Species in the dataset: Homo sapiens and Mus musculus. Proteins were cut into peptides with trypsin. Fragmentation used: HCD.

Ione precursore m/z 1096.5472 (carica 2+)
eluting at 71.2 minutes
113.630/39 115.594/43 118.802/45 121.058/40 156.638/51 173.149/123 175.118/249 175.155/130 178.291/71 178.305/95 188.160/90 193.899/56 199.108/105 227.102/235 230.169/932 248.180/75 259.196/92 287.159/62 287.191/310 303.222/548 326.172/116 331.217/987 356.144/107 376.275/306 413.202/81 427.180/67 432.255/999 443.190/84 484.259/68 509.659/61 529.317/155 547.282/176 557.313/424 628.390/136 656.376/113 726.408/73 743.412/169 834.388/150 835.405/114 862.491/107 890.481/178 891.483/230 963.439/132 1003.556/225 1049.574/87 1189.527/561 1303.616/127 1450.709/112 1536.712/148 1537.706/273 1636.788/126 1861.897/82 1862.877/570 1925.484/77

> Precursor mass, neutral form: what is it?
Multiplying (m/z − 1.00728) by 2 gives a neutral mass of 2191.080 Da.

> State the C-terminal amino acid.
Arginine, R.

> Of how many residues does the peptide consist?
It contains 18 residues.

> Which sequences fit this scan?
(+229.16)-TPEVSFLPEEASEDTGVR
Estimated probability: 99%

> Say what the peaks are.
432.26 (y4); 331.22 (b1); 230.17 (cleaved tag); 1189.53 (y11); 303.22 (a1); 557.31 (b3); 1537.71 (y14 M+1); 175.12 (y1); 227.10 (int PE); 1003.56 (b7); 890.48 (b6); 547.28 (y5); 743.41 (b5); 529.32 (a3); 834.39 (y8); 1536.71 (y14); 963.44 (y9); 326.17 (int PEV); 656.38 (b4); 356.14 (int PEE); 199.11 (int PE-CO); 1861.90 (b15); 413.20 (int PEVS); 427.18 (int PEEA)

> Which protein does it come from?
Splicing factor, arginine/serine-rich 19 (Scaf1, Q5U4C3, Mus musculus), residues 948 to 965.

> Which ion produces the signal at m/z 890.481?
At m/z 890.481 the ion is b6, which denotes the first 6 residues (TPEVSF), charge 1+.